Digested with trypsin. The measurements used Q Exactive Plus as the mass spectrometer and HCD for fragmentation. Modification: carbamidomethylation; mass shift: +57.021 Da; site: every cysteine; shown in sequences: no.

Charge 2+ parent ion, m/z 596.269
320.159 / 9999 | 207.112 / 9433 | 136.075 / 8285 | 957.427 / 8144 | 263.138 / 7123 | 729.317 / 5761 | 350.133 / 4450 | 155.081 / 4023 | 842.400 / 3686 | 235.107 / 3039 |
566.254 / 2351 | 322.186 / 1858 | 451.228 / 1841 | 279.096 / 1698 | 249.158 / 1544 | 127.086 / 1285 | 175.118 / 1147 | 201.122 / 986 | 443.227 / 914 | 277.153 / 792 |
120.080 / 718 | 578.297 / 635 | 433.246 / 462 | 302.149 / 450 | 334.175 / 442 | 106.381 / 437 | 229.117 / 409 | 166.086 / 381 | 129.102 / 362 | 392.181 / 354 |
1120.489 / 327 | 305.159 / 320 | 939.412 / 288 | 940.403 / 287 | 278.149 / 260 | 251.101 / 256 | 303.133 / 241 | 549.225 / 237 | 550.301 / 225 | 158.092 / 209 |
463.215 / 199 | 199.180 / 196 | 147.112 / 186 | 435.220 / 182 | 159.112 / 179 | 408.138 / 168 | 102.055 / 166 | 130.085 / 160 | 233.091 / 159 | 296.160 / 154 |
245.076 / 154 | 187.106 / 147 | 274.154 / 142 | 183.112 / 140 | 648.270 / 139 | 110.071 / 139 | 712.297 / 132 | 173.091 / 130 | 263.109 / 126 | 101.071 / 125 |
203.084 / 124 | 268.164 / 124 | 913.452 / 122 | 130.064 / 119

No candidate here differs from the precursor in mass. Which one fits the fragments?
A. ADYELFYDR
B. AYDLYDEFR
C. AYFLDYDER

B, that is, AYDLYDEFR. Matches (b and y ions) = 4 for A, 11 for B and 4 for C.

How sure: almost certain, 99%
Explained peaks: 102.055: imm(E); 120.080: imm(F); 136.075: imm(Y); 158.092: y1-NH3; 175.118: y1; 201.122: int DL-CO; 207.112: a2; 229.117: int DL; 235.107: b2; 245.076: int DE; 249.158: int LY-CO; 251.101: int YD-CO; 277.153: int LY; 279.096: int YD; 305.159: y2-NH3; 322.186: y2; 350.133: b3; 392.181: int YDL; 408.138: int YDE; 435.220: a4; 451.228: y3; 463.215: b4; 549.225: y4-NH3; 566.254: y4; 712.297: y5-NH3; 729.317: y5; 842.400: y6; 939.412: y7-H2O; 940.403: y7-NH3; 957.427: y7; 1120.489: y8